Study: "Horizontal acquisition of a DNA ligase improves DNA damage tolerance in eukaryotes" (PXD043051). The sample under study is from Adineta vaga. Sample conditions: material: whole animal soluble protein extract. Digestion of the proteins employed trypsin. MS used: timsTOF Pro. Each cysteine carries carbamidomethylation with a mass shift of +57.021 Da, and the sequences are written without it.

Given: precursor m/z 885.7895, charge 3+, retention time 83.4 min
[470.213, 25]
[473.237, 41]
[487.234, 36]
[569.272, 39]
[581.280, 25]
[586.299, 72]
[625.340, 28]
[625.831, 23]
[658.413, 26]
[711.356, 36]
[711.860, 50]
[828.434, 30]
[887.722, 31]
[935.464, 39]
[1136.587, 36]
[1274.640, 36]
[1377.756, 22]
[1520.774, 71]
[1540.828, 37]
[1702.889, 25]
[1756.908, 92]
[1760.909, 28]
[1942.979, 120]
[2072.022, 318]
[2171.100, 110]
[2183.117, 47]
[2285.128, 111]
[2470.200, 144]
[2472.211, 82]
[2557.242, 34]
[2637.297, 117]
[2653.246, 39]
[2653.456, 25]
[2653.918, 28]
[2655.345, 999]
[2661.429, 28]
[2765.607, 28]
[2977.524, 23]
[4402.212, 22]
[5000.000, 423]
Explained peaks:
y9 935.464
y16 1760.909
y20 2183.117
b4 473.237
b10++ 581.280
b11 1274.640
b12++ 711.356
b13 1520.774
b15-H2O 1702.889
precursor 2655.345
b12++ isotope 711.860
Match: KTQDPPVEHELFVSLEEIASGTTK - 90%
Modifications: none
Formula: C117H187N29O41
Calculated mass: 2654.3439 Da
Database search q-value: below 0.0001
Neutral mass: 2654.347 Da
Order not shown by the fragments: K1-D4, P5-E8, H9-E10, S14-L15, E16-K24